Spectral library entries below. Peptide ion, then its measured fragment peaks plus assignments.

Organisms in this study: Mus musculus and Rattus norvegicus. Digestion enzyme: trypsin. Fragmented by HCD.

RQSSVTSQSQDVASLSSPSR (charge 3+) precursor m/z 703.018
101.07, 11 "Imm-Q"
119.08, 26
129.10, 12
147.11, 14
175.12, 9 "y(1)"
195.08, 12
216.10, 22 "int QS"
230.11, 34
244.09, 10 "int QD"
258.14, 8 "int VAS"
330.18, 9 "b(6) 2+"
331.12, 21 "int SQD"
342.18, 9 "y(3)-NH3"
357.25, 8
359.20, 19 "y(3)"
364.69, 8 "b(7)-H2O 2+"
446.23, 30 "y(4)"
481.24, 11 "b(9) 2+"
533.27, 64 "y(5)"
558.30, 42 "b(5)"
593.78, 9 "b(11)-H2O 2+"
594.27, 10 "b(11)-H2O 2+ isotope"
602.78, 24 "b(11) 2+"
646.35, 26 "y(6)"
659.34, 40 "b(6)"
733.38, 70 "y(7)"
744.35, 27
746.38, 20 "b(7)"
800.89, 15
804.42, 100 "y(8)"
836.40, 25
874.43, 45 "b(8)"
886.93, 43
903.48, 23 "y(9)"
961.47, 12 "b(9)"
1018.51, 30 "y(10)"
1146.57, 9 "y(11)"
1204.55, 25 "b(11)"
1206.53, 11
1233.60, 8 "y(12)"
Estimated probability: 0.99

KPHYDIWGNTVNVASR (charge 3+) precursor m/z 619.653
101.07, 20
102.06, 24
110.07, 17 "Imm-H"
129.10, 34
136.08, 24 "Imm-Y"
159.09, 54 "Imm-W"
171.08, 15
173.13, 23
175.12, 34 "y(1)"
187.14, 16
199.11, 20
215.14, 13
226.15, 19 "b(2)"
227.10, 32
228.13, 22
289.16, 13
333.19, 23 "y(3)"
362.21, 16
432.26, 16 "y(4)"
459.27, 32
546.30, 100 "y(5)"
556.27, 27 "b(9) 2+"
586.30, 24
588.31, 26
626.36, 15
645.37, 34 "y(6)"
717.36, 24
723.41, 17
746.42, 19 "y(7)"
747.38, 42
754.39, 27 "b(6)"
767.36, 21
770.43, 18
845.42, 18
900.45, 15 "y(9)-NH3"
917.48, 20 "y(9)"
928.01, 15
973.47, 15
974.46, 29
1024.48, 14
Estimated probability: 0.99

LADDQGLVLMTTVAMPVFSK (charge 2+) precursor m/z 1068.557
120.08, 6 "Imm-F"
126.05, 6
138.05, 11
147.11, 6 "y(1)"
157.13, 6 "a(2)"
185.13, 10 "b(2)"
197.13, 9 "int PV"
204.09, 11
234.14, 10 "y(2)"
244.09, 7 "int DQ"
299.17, 7 "int QGL"
301.11, 10 "int DQG"
302.38, 13
344.20, 8 "int VLM"
381.21, 29 "y(3)"
414.19, 10 "int DQGL"
415.19, 10 "b(4)"
431.23, 6 "int PVFS"
529.22, 7
559.32, 5 "y(5)-H2O"
577.33, 100 "y(5)"
582.25, 6 "b(6)-H2O"
583.24, 7 "b(6)-NH3"
600.26, 14 "b(6)"
668.33, 7
685.34, 6 "a(7)"
695.33, 6 "b(7)-H2O"
699.33, 7
708.37, 22 "y(6)"
713.34, 12 "b(7)"
779.41, 25 "y(7)"
812.41, 9 "b(8)"
878.47, 12 "y(8)"
979.53, 12 "y(9)"
1080.57, 20 "y(10)"
1211.61, 25 "y(11)"
1324.69, 37 "y(12)"
1423.77, 16 "y(13)"
1424.77, 18 "y(13) isotope"
1593.86, 6 "y(15)"
Estimated probability: 0.99